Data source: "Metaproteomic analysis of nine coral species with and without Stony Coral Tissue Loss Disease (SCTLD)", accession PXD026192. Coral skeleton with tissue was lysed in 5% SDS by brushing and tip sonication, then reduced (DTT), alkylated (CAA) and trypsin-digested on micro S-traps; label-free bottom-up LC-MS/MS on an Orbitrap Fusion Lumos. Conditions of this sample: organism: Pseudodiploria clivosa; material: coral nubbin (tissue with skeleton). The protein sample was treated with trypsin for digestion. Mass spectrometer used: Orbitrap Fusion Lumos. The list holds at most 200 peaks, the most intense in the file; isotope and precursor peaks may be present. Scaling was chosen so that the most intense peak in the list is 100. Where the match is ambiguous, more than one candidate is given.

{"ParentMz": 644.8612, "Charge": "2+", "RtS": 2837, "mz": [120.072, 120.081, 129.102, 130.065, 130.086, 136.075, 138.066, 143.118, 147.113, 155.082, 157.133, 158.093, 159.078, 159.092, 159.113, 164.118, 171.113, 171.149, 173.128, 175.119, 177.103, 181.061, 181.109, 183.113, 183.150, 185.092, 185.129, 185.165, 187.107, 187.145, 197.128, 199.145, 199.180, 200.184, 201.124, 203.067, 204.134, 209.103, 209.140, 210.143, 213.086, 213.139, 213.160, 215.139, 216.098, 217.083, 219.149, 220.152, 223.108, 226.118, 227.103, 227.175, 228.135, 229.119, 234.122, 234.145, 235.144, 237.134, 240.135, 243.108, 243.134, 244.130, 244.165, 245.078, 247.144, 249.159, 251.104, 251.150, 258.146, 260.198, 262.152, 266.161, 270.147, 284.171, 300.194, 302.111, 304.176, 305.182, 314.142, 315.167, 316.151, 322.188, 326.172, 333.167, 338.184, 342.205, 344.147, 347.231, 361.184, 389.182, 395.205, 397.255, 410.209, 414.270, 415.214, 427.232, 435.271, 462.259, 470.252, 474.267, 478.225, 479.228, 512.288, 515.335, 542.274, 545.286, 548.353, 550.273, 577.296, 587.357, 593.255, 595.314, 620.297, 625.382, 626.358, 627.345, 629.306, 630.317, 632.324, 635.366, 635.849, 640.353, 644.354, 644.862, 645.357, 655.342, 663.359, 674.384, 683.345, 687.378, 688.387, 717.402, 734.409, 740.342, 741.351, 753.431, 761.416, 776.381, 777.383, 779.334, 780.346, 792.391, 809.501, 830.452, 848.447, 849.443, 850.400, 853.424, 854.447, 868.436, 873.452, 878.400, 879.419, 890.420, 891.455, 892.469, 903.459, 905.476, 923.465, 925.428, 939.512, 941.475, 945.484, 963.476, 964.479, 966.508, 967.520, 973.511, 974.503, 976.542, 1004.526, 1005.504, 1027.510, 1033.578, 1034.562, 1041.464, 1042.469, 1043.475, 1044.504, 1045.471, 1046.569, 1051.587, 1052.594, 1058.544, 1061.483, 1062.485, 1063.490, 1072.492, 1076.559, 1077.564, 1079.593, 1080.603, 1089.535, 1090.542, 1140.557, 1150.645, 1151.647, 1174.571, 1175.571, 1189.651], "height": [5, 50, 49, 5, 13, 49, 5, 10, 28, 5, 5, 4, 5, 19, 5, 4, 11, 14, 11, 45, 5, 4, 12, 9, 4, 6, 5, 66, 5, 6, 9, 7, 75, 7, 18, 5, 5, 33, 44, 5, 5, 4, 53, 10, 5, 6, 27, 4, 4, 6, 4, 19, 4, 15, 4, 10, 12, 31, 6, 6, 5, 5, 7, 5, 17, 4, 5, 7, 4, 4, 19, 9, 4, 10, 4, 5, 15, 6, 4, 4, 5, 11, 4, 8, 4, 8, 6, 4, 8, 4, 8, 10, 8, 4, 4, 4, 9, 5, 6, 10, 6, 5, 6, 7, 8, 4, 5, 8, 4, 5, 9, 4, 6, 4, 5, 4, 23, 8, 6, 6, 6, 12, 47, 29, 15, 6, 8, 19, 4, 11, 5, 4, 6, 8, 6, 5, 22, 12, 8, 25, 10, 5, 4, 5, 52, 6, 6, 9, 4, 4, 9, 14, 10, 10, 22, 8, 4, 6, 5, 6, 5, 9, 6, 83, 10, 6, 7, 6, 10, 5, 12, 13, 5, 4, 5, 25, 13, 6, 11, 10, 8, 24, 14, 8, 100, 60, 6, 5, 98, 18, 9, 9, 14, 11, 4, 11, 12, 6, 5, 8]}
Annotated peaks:
158.093: y1-NH3
175.119: y1
185.165: a2
213.160: b2
316.151: internal LDS
342.205: internal LLD
361.184: y3
474.267: y4
587.357: y5
635.849: parent-H2O++
644.862: parent++
674.384: y6
761.416: y7
848.447: y8
963.476: y9
964.479: y9 iso1
1058.544: y10-H2O
1076.559: y10
1077.564: y10 iso1
1189.651: y11
First choice: VLLDSSSILADR
Chance of being right: 99%
Next best: n/a
Modified residues: none
Elemental formula: C55H97N15O20
Error: +3.4 ppm
Matched intensity: 23%
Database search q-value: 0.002
Observed mass: 1287.708 Da
Peptide ends: one end was not made by the enzyme
Stretches of unproven order: A10-D11